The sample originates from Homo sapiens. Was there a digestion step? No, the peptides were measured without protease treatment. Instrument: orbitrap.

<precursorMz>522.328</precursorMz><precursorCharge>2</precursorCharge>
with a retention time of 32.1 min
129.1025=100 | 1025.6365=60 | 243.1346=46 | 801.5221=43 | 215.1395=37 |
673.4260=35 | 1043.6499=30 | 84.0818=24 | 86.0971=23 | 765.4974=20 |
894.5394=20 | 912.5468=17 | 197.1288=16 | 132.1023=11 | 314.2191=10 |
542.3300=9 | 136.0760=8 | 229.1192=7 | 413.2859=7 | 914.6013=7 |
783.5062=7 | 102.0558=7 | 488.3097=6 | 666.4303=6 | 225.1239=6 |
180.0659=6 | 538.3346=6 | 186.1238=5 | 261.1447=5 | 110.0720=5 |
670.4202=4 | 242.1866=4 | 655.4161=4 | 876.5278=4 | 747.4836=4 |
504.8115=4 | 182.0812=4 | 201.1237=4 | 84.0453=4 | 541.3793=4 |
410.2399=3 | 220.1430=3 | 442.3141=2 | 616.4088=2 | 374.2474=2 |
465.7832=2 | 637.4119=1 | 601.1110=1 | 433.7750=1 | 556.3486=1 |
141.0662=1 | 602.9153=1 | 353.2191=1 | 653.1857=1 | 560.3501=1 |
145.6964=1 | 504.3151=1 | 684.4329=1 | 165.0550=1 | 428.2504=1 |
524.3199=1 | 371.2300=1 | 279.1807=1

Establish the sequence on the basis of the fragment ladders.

The precursor at m/z 522.328, charge 2+, has a neutral mass of 1042.641 Da.

From a start of water plus a proton (19.018), the y ions read from the C-terminal end:
y1 132.1023: +113.0845 = L/I
y2 261.1447: +129.0424 = E
y4 488.3097: +227.1650 = a gap that fits K + V (order open)
y5 616.4088: +128.0991 = K
y6 673.4260: +57.0172 = G
y7 801.5221: +128.0961 = K
y8 914.6013: +113.0792 = L/I
Beyond the last y ion, up to the whole peptide (MH+): 129.05 = E

The b series is read from the N-terminus and starts from a proton (1.007):
b2 243.1346: +242.1273 = a gap that fits E + L/I, or K + N (order open)
b3 371.2300: +128.0954 = K
b4 428.2504: +57.0204 = G
b5 556.3486: +128.0982 = K
b6 684.4329: +128.0843 = K
b7 783.5062: +99.0733 = V
b8 912.5468: +129.0406 = E
Whole peptide (MH+, less water) minus the last b ion: 113.09 = L/I

The assignment is ELKGKKVEL, and calculation gives its mass as 1042.639 Da. The masses do not tell L from I, so that choice is not read from the ladders.

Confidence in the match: confident
Matched peaks: {"84.0453": "immonium E-H2O", "84.0818": "immonium K-NH3", "86.0971": "immonium L/I", "102.0558": "a1", "132.1023": "y1", "186.1238": "int KG", "201.1237": "int VE-CO", "215.1395": "a2", "225.1239": "b2-H2O", "229.1192": "int VE", "242.1866": "int LK", "243.1346": "b2", "261.1447": "y2", "314.2191": "int KGK", "353.2191": "b3-H2O", "371.2300": "b3", "410.2399": "b4-H2O", "413.2859": "int GKKV", "428.2504": "b4", "442.3141": "int KGKK", "488.3097": "y4", "538.3346": "b5-H2O", "556.3486": "b5", "616.4088": "y5", "655.4161": "y6-H2O", "666.4303": "b6-H2O", "673.4260": "y6", "684.4329": "b6", "765.4974": "b7-H2O", "783.5062": "b7", "801.5221": "y7", "894.5394": "b8-H2O", "912.5468": "b8", "914.6013": "y8", "1043.6499": "parent"}